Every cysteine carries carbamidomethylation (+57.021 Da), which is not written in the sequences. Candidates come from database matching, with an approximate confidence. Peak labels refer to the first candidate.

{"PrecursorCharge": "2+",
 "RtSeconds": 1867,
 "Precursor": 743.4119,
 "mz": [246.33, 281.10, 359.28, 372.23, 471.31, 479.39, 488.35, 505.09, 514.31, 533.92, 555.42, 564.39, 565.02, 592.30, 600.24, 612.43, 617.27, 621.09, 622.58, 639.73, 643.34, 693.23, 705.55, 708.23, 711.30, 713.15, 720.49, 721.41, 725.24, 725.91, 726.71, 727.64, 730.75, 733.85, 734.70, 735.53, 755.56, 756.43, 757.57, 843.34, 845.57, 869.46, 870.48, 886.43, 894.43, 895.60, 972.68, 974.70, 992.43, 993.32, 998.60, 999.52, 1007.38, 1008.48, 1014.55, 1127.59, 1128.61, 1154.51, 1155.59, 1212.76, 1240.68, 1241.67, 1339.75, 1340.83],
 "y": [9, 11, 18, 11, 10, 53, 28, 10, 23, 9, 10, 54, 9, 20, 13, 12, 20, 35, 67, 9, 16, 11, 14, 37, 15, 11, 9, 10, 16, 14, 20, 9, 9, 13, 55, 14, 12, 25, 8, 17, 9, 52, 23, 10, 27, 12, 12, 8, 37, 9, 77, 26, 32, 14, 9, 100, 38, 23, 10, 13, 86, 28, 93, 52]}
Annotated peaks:
* 246.33 = y2
* 359.28 = y3
* 488.35 = y4
* 617.27 = y5
* 972.68 = y8
* 622.58 = y10²⁺
* 514.31 = b4
* 643.34 = b5
* 756.43 = b6
* 869.46 = b7
* 998.60 = b8
* 1127.59 = b9
* 564.39 = b9²⁺
* 1240.68 = b10
* 621.09 = b10²⁺
* 1339.75 = b11
* 471.31 = y4-NH3
* 734.70 = parent-H2O²⁺
* 757.57 = b6+i
* 870.48 = b7+i
* 999.52 = b8+i
* 1128.61 = b9+i
* 1241.67 = b10+i
* 1340.83 = b11+i
Putative peptide: IERDELLEELVK
Est. probability: 99%
Competing matches: none
Modifications: none | Calculated monoisotopic mass: 1484.8086 Da | Matched intensity: 61% | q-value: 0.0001 | Measured neutral mass: 1484.809 Da | Order not shown by the fragments: I1-E2, R3-D4

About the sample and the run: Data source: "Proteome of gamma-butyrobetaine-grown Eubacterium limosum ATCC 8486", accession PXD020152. Sample from Eubacterium limosum. Sample conditions: strain: ATCC 8486; genome: CP019962.1; material: cells; treatment: gamma-butyrobetaine as growth substrate; dose: 50 mM; medium: defined anaerobic low salt medium. For digestion, trypsin was used. Instrument for these spectra: Orbitrap Fusion. Expect fragment mass errors of up to 0.5 m/z.